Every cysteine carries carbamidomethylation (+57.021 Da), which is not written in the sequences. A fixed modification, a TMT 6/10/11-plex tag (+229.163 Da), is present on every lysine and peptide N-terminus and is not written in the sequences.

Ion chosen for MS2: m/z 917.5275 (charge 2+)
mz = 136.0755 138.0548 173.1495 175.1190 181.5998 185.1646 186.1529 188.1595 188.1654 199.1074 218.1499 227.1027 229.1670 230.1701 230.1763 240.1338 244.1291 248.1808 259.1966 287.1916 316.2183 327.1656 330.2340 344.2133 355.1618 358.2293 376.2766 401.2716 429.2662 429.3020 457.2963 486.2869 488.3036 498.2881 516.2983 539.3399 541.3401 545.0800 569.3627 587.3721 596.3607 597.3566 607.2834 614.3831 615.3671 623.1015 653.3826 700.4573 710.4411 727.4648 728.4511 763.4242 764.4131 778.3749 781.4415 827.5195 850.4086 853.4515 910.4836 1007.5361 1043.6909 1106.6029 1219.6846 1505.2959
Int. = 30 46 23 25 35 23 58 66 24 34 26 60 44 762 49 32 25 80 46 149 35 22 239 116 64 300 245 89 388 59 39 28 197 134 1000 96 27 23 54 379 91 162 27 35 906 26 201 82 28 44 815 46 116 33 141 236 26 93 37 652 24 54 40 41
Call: GAASVLVPEQGGYK
Chance of being right: 0.99
Modified residues: only the fixed ones; Formula: C77[13C]8H138N18[15N]2O24; Theoretical neutral mass: 1833.0402 Da; Precursor error: +0.1 ppm; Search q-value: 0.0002; Source protein: TNF receptor-associated factor (Traf3, A0A0G2K7X2); Position in protein: 69-82; Protein's organism: Rattus norvegicus
Assignments: 136.0755 = Imm-Y, 199.1074 = internal-PE-28, 227.1027 = internal-PE, 230.1701 = tag ion, 259.1966 = a_1, 287.1916 = b_1, 330.2340 = a_2, 355.1618 = internal-PEQ, 358.2293 = b_2, 376.2766 = y_1, 401.2716 = a_3, 429.2662 = b_3, 488.3036 = a_4, 498.2881 = b_4-18, 516.2983 = b_4, 539.3399 = y_2, 587.3721 = a_5, 596.3607 = y_3, 597.3566 = b_5-18, 615.3671 = b_5, 653.3826 = y_4, 700.4573 = a_6, 710.4411 = b_6-18, 728.4511 = b_6, 764.4131 = y_5-17, 781.4415 = y_5, 827.5195 = b_7, 910.4836 = y_6, 1007.5361 = y_7, 1106.6029 = y_8, 1219.6846 = y_9

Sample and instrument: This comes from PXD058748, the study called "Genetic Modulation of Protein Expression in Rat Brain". The sample was prepared from Rattus norvegicus. Recorded for this sample: material: whole brain. The peptides come from proteins digested with trypsin. Fragmentation by HCD; spectra measured on Orbitrap Fusion.